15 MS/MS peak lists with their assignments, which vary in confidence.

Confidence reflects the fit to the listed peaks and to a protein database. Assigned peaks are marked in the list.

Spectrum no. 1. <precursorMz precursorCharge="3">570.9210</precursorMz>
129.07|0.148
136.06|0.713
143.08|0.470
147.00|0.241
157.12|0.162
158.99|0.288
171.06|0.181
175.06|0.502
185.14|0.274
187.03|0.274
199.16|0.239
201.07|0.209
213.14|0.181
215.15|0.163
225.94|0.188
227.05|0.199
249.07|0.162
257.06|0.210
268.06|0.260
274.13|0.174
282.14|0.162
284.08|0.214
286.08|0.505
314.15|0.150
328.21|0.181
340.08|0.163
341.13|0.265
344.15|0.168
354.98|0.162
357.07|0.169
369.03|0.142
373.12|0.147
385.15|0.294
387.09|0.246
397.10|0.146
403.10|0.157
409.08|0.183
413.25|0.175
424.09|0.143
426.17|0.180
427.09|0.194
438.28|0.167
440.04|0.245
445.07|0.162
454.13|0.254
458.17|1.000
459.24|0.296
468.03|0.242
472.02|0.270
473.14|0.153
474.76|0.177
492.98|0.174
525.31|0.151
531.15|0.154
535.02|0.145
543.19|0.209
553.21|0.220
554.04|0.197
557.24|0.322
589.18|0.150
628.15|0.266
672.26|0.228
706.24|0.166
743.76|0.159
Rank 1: not identified
Precursor neutral mass: 1709.741 Da

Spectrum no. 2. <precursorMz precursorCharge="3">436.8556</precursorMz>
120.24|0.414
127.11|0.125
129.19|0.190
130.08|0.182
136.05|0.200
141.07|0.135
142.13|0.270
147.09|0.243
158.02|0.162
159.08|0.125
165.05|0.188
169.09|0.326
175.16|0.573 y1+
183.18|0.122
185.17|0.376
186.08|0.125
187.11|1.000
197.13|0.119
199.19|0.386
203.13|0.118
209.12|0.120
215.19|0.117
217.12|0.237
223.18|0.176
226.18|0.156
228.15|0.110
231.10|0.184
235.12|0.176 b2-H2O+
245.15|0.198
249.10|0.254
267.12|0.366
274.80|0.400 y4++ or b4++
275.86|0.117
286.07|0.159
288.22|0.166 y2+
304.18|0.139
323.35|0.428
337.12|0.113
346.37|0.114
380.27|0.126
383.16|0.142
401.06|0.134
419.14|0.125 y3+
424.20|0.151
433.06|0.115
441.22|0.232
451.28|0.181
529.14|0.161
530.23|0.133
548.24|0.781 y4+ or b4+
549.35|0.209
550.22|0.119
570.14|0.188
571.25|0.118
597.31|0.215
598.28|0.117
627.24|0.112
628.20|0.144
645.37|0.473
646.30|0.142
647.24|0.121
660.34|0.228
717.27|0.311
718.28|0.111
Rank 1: AT(+79.97)T(+79.97)NIVEMLR selected as M+1 (probable, 85%) / AT(+79.97)T(+79.97)N(+0.98)IVEMLR (outside chance, 5%)
Either deamidation, or the instrument picked a heavier isotope.
Elemental formula: C48H88N14O22P2S
Precursor neutral mass: 1307.545 Da (M+1 peak)

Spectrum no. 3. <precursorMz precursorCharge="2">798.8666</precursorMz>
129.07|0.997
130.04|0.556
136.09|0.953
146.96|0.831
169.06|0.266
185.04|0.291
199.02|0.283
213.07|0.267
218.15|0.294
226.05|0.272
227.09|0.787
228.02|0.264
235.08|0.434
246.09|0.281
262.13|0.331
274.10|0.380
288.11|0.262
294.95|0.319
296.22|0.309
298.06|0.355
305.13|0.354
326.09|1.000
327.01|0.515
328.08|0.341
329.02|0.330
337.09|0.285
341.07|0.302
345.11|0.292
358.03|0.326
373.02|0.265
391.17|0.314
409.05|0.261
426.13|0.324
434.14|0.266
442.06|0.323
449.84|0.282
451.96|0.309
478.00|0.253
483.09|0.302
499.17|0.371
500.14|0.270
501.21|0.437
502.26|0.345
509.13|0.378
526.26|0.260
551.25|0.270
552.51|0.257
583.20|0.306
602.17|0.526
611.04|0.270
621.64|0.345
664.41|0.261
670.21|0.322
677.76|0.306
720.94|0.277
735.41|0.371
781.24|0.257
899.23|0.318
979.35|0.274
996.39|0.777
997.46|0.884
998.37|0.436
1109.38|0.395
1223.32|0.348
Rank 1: no peptide assigned
Precursor neutral mass: 1595.719 Da

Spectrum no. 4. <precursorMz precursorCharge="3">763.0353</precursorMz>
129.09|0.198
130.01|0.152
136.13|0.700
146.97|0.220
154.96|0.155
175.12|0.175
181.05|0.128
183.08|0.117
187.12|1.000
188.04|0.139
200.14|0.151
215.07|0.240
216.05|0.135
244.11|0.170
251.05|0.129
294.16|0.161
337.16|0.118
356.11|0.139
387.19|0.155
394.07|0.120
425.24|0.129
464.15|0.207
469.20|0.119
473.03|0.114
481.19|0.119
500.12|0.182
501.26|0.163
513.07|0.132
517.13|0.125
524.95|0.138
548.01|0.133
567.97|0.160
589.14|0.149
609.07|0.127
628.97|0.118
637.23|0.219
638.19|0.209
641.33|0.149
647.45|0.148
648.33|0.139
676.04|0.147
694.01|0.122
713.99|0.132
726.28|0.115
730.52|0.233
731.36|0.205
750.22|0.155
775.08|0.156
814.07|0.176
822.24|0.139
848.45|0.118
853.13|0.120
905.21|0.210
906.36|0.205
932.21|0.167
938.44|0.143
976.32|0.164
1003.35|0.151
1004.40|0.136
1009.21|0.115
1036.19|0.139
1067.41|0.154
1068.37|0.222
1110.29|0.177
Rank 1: no peptide assigned
Precursor neutral mass: 2286.084 Da

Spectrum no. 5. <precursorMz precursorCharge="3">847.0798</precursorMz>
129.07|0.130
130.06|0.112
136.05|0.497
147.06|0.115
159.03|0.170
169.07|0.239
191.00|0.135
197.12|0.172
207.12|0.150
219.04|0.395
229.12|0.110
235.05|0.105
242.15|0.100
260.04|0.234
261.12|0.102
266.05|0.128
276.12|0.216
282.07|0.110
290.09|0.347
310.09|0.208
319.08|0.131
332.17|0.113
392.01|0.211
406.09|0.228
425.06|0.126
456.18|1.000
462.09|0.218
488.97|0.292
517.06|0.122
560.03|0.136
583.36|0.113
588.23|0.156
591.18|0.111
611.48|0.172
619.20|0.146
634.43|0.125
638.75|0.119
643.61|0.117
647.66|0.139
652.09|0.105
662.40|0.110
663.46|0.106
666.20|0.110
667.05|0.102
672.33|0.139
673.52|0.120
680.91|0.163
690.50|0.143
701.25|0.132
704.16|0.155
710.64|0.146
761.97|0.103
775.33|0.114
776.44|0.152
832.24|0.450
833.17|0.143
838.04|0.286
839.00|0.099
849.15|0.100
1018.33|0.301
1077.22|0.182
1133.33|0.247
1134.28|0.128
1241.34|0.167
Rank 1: no reliable match
Precursor neutral mass: 2538.218 Da

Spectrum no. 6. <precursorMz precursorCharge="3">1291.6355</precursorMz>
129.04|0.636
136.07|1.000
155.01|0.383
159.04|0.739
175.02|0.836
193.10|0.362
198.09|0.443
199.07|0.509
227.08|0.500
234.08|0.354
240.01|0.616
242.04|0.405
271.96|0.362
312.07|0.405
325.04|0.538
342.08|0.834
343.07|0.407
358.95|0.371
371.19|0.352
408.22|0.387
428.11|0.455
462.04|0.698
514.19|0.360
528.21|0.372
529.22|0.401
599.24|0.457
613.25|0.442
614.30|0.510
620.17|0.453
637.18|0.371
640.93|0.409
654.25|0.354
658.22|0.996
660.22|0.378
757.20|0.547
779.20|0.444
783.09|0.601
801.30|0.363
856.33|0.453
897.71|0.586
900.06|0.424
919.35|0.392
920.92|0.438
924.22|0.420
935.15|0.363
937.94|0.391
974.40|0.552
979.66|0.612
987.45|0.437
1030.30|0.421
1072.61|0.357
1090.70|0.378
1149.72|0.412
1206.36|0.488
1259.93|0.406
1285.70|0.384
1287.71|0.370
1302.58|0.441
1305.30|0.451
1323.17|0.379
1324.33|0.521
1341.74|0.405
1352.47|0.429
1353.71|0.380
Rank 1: no reliable match
Precursor neutral mass: 3871.885 Da

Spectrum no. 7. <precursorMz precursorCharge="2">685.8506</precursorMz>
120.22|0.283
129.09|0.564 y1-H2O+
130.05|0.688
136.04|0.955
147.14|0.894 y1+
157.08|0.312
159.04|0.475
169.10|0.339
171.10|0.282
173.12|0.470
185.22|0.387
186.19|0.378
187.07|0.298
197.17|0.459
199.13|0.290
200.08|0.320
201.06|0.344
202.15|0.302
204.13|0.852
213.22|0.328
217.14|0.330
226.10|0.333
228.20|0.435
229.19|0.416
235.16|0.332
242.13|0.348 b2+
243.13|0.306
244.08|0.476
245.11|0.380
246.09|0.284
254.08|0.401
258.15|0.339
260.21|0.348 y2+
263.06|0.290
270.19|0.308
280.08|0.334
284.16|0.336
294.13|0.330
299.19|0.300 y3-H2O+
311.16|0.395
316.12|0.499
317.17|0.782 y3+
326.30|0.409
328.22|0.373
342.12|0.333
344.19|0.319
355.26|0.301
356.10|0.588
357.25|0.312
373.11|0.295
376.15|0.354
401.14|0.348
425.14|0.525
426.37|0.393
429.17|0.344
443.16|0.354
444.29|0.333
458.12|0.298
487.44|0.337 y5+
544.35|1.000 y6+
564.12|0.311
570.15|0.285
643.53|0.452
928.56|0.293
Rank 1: QLY(+79.97)NARGVAGIK selected as M+1 (favoured, 70%) / Q(+0.98)LY(+79.97)NARGVAGIK (outside chance, 10%) / TGTLTQNIM(+15.99)TFK (outside chance, 5%)
Precursor neutral mass: 1369.687 Da (M+1 peak)

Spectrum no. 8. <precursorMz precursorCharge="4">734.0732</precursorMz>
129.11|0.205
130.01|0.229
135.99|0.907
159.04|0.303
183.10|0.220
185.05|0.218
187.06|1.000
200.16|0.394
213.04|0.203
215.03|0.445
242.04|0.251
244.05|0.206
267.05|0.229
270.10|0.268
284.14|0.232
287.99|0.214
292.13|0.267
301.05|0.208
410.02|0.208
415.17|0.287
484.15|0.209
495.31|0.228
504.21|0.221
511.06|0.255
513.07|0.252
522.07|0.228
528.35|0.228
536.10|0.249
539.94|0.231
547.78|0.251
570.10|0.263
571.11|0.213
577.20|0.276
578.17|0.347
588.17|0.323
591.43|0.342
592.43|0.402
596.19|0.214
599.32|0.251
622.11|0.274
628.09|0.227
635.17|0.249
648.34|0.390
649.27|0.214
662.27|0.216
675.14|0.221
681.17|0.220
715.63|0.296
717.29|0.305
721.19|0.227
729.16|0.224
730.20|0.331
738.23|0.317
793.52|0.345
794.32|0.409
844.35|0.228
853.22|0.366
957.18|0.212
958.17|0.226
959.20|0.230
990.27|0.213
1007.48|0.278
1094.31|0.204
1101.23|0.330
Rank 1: unknown
Precursor neutral mass: 2932.264 Da

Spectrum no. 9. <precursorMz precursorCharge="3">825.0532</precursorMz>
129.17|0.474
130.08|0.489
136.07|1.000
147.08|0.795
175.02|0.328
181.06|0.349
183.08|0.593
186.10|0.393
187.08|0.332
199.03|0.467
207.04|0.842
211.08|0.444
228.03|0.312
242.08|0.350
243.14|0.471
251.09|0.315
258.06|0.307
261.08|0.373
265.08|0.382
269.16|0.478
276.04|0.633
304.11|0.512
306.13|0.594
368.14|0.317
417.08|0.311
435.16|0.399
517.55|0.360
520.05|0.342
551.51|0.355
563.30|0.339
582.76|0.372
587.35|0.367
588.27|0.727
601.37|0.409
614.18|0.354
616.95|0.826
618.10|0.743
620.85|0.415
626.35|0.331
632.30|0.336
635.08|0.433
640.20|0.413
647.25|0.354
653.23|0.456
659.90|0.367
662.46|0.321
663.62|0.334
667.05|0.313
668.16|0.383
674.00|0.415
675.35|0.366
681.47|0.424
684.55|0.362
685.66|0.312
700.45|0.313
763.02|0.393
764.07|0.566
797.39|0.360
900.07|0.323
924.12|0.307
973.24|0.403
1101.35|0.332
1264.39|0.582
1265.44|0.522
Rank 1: unassigned
Precursor neutral mass: 2472.138 Da

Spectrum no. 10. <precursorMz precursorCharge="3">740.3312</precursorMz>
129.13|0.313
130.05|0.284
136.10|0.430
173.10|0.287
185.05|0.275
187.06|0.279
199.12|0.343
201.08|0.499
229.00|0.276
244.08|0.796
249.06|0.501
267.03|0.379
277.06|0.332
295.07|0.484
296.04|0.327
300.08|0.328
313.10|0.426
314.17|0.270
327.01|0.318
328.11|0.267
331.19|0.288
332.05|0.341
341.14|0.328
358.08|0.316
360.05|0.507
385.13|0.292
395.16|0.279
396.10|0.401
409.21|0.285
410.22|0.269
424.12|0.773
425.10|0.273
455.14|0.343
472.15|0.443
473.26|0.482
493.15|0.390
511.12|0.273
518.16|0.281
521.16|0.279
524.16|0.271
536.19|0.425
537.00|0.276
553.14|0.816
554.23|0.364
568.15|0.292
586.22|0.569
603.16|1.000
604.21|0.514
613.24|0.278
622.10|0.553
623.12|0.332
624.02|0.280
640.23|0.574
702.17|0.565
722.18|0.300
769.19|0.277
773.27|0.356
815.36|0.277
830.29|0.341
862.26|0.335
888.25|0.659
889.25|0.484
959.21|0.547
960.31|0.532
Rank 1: none found
Precursor neutral mass: 2217.972 Da

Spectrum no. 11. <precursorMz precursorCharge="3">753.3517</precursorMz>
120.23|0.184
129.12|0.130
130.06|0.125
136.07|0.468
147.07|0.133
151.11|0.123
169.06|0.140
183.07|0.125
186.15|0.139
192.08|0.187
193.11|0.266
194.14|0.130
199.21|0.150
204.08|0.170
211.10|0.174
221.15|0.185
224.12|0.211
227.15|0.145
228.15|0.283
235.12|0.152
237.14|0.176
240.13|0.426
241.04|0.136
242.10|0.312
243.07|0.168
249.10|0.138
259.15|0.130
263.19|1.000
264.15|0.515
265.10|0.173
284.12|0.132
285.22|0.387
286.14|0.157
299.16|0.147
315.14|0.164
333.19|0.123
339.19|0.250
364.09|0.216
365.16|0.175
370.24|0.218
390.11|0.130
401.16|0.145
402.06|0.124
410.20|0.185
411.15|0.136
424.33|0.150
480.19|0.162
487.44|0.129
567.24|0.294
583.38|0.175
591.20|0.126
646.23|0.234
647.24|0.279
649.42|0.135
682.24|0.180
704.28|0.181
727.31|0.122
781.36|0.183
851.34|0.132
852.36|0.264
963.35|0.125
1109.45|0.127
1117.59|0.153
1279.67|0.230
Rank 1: no peptide assigned
Precursor neutral mass: 2257.033 Da

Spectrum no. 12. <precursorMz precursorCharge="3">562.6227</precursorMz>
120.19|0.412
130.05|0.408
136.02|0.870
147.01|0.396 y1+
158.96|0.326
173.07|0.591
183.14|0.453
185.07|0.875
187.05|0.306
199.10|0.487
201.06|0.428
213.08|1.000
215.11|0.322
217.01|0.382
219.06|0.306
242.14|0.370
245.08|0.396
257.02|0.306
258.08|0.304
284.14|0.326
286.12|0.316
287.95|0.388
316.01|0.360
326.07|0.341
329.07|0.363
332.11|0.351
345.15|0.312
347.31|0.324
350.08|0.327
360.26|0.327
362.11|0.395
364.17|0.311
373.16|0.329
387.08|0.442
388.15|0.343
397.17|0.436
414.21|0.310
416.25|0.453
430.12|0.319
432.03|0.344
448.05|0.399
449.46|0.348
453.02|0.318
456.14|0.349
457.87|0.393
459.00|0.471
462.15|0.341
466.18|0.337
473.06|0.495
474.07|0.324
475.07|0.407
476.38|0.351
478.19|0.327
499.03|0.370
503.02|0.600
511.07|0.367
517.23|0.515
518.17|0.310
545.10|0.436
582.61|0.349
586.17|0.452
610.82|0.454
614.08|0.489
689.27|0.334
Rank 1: RGGPGGT(+79.97)EVGLINHLK selected as M+1 (uncertain, 55%) / RGGPGGT(+79.97)EVGLIN(+0.98)HLK (outside chance, 5%)
Either deamidation, or the instrument picked a heavier isotope.
Precursor neutral mass: 1684.846 Da (M+1 peak)

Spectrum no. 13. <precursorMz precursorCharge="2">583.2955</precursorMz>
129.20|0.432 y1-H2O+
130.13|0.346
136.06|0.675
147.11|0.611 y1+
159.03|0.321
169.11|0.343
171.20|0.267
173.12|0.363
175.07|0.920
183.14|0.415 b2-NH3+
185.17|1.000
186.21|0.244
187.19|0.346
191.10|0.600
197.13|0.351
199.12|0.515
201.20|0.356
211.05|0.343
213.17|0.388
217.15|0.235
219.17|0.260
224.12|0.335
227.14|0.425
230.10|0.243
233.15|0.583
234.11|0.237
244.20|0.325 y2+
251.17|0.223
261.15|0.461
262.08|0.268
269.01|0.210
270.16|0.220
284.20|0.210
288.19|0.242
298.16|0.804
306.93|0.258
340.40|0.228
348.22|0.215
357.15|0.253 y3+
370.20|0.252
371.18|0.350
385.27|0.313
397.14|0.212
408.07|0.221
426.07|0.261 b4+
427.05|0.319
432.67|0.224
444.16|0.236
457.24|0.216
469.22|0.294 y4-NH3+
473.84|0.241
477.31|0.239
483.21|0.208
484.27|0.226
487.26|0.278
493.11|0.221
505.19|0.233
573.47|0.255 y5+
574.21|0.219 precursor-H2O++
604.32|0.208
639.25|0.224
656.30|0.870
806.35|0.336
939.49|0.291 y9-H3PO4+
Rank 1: QALIS(+79.97)SEIPK (favoured, 75%) / ILQNTSTM(+15.99)NK (outside chance, 5%) / QALISS(+79.97)EIPK (outside chance, 5%)
Precursor neutral mass: 1164.576 Da

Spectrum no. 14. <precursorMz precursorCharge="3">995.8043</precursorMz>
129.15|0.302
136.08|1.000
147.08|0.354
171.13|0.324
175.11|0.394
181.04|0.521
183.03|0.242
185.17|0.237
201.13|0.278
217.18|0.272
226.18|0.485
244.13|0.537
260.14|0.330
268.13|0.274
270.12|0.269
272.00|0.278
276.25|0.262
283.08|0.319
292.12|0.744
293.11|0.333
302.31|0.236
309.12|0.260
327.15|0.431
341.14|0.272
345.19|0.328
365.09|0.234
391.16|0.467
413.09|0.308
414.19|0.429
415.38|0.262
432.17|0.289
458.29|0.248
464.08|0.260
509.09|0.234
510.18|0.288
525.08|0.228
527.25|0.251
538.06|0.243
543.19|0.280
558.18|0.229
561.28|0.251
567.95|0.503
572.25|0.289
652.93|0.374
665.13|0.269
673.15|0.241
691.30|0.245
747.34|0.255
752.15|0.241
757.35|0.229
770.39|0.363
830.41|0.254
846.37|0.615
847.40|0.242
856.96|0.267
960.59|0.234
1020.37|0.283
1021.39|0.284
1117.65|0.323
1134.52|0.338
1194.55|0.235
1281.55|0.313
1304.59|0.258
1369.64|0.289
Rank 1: no peptide assigned
Precursor neutral mass: 2984.391 Da

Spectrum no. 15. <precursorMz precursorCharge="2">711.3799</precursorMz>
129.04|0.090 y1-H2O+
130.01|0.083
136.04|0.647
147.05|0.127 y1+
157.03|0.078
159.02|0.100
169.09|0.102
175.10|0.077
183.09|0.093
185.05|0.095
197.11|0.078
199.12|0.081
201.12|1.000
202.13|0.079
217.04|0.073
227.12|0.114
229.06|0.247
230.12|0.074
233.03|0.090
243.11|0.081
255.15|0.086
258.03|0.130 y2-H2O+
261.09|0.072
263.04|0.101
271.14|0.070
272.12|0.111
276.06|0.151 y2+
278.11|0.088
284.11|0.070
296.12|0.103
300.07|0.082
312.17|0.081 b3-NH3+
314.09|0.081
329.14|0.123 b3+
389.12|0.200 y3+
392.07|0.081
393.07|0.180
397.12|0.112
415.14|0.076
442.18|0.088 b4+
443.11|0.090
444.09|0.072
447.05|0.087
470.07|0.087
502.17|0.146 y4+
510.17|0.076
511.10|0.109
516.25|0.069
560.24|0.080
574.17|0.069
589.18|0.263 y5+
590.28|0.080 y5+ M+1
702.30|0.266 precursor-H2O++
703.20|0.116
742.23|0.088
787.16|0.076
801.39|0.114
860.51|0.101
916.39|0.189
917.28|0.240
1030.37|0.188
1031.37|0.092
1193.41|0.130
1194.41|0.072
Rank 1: QVTLLPT(+79.97)SLIEK (probable, 85%) / QVTLLPTS(+79.97)LIEK (outside chance, 10%)
The fragments leave the site open.
Elemental formula: C61H109N14O22P
Precursor neutral mass: 1420.745 Da

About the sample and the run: The sample material stems from Mus musculus. Spectrometer: Orbitrap Fusion Lumos. MS2 resolution: low (0.5 m/z tolerance).